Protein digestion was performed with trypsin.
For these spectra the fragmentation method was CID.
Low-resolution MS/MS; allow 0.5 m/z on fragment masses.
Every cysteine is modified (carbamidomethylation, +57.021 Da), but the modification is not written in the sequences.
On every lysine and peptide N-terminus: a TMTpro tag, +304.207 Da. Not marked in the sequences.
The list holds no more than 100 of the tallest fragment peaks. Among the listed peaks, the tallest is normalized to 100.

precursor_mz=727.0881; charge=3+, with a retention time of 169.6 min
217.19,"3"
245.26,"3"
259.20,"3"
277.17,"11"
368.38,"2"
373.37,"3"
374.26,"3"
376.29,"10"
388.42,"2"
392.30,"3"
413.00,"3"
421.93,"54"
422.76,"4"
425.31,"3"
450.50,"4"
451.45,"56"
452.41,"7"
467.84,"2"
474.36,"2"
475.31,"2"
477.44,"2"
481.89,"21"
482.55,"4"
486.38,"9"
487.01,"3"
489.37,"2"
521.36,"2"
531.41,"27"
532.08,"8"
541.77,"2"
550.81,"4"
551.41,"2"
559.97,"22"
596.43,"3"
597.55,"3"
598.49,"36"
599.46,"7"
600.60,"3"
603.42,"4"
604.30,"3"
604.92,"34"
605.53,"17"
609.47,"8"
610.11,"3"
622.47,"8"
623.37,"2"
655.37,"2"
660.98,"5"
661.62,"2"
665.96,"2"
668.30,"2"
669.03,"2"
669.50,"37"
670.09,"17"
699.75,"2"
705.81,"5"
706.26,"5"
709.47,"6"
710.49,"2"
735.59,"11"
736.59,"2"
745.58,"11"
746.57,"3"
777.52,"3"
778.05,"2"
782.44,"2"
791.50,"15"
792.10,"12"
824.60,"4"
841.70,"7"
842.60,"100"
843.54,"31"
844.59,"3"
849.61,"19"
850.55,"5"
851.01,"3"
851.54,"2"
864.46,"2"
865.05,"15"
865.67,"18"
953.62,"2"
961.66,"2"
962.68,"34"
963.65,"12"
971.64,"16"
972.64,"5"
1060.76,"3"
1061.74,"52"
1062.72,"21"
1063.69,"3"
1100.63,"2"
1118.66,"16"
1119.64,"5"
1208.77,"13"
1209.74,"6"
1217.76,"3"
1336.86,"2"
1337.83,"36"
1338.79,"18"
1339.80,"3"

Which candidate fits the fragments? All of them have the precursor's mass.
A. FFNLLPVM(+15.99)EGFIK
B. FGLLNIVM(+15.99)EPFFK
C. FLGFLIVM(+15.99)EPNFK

B, i.e. FGLLNIVM(+15.99)EPFFK.

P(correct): 99%
Assignments: 421.93 y4^2; 451.45 y1; 481.89 b6^2; 486.38 y5^2; 531.41 b7^2; 559.97 y6^2; 598.49 y2; 599.46 y2 M+1; 604.92 b8^2; 609.47 y7^2; 622.47 b3; 623.37 b3 M+1; 669.50 b9^2; 735.59 b4; 736.59 b4 M+1; 745.58 y3; 746.57 y3 M+1; 791.50 b11^2; 824.60 y4-H2O; 842.60 y4; 843.54 y4 M+1; 849.61 b5; 850.55 b5 M+1; 953.62 y5-H2O; 962.68 b6; 963.65 b6 M+1; 971.64 y5; 972.64 y5 M+1; 1061.74 b7; 1062.72 b7 M+1; 1118.66 y6; 1119.64 y6 M+1; 1208.77 b8; 1209.74 b8 M+1; 1217.76 y7; 1337.83 b9; 1338.79 b9 M+1